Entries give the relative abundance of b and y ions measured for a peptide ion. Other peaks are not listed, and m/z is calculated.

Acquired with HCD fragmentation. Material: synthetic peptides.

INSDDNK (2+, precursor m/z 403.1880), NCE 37
147.113, 39 = y1+
228.134, 14 = b2+
261.156, 100 = y2+
376.183, 30 = y3+
491.210, 16 = y4+
578.242, 35 = y5+
692.285, 32 = y6+

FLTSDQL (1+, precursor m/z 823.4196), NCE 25
260.160, 38 = y2+
261.160, 37 = b2+
362.207, 36 = b3+
375.187, 15 = y3+
449.239, 11 = b4+
462.219, 22 = y4+
563.267, 100 = y5+
564.266, 55 = b5+
676.351, 8 = y6+
692.325, 49 = b6+

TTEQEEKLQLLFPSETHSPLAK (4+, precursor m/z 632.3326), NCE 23
203.103, 40 = b2+
332.145, 5 = b3+
460.204, 5 = b4+
533.780, 60 = y10++
544.267, 15 = b9++
600.809, 15 = b10++
607.314, 75 = y11++
646.695, 15 = y17+++
657.351, 10 = b11++
663.856, 40 = y12++
689.709, 25 = y18+++
720.398, 35 = y13++
732.395, 40 = y19+++
770.393, 10 = b20+++
775.409, 100 = y20+++
784.428, 10 = y14++
809.092, 10 = y21+++
959.468, 5 = b8+
1066.553, 10 = y10+

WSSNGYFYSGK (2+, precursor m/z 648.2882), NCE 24
147.113, 3 = y1+
204.134, 11 = y2+
274.119, 36 = b2+
291.166, 26 = y3+
361.151, 2 = b3+
454.230, 29 = y4+
475.194, 3 = b4+
511.733, 1 = y9++
532.215, 1 = b5+
555.249, 1 = y10++
601.298, 36 = y5+
695.278, 2 = b6+
764.361, 14 = y6+
821.383, 28 = y7+
842.347, 2 = b7+
935.426, 26 = y8+
1005.410, 5 = b8+
1022.458, 100 = y9+
1109.490, 63 = y10+
1149.464, 2 = b10+

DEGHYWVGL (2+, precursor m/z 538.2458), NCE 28
132.102, 43 = y1+
189.123, 100 = y2+
245.077, 4 = b2+
288.192, 7 = y3+
394.654, 6 = b6++
439.157, 13 = b4+
444.188, 2 = b7++
472.698, 4 = b8++
602.221, 25 = b5+
788.300, 46 = b6+
831.415, 3 = y7+
887.368, 45 = b7+
944.390, 19 = b8+

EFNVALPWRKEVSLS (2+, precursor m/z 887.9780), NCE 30
219.134, 3 = y2+
277.118, 15 = b2+
306.166, 2 = y3+
391.161, 49 = b3+
490.230, 21 = b4+
534.277, 1 = y5+
551.306, 5 = y9++
561.267, 27 = b5+
607.848, 4 = y10++
643.367, 5 = y11++
662.372, 3 = y6+
674.351, 9 = b6+
685.864, 12 = b11++
692.901, 4 = y12++
735.399, 9 = b12++
749.922, 9 = y13++
778.915, 6 = b13++
818.473, 4 = y7+
823.457, 4 = y14++
835.457, 4 = b14++
1004.552, 2 = y8+
1101.605, 100 = y9+
1113.584, 1 = b9+
1214.689, 24 = y10+
1241.679, 3 = b10+
1285.726, 40 = y11+
1370.722, 3 = b11+
1384.795, 7 = y12+
1469.790, 1 = b12+
1498.838, 4 = y13+

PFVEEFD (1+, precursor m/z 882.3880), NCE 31
134.045, 3 = y1+
245.128, 100 = b2+
281.113, 13 = y2+
344.197, 44 = b3+
410.156, 1 = y3+
473.239, 33 = b4+
539.198, 2 = y4+
602.282, 25 = b5+
638.267, 2 = y5+
749.350, 5 = b6+

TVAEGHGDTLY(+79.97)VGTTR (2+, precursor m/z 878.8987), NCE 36
175.119, 28 = y1+
201.123, 48 = b2+
272.160, 18 = b3+
276.167, 10 = y2+
377.214, 8 = y3+
434.236, 31 = y4+
533.304, 24 = y5+
595.283, 11 = b6+
650.290, 28 = y11++
678.801, 16 = y12++
743.322, 7 = y13++
767.332, 7 = b8+
776.334, 24 = y6+
778.841, 19 = y14++
868.380, 2 = b9+
889.418, 17 = y7+
981.464, 3 = b10+
990.466, 52 = y8+
1105.493, 25 = y9+
1162.514, 100 = y10+
1224.493, 7 = b11+
1299.573, 9 = y11+
1356.594, 17 = y12+

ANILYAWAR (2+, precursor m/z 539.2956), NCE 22
175.119, 2 = y1+
186.087, 57 = b2+
246.156, 5 = y2+
299.171, 57 = b3+
412.255, 19 = b4+
432.235, 12 = y3+
446.756, 7 = y7++
503.272, 31 = y4+
503.777, 2 = y8++
575.319, 6 = b5+
646.356, 3 = b6+
666.336, 100 = y5+
779.420, 75 = y6+
892.504, 23 = y7+

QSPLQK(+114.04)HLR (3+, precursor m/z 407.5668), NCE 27
175.119, 14 = y1+
213.135, 4 = y3++
216.098, 6 = b2+
288.203, 17 = y2+
334.204, 10 = y4++
398.233, 11 = y5++
425.262, 27 = y3+
454.775, 26 = y6++
503.301, 100 = y7++
546.817, 13 = y8++
667.400, 16 = y4+
795.458, 15 = y5+
908.542, 6 = y6+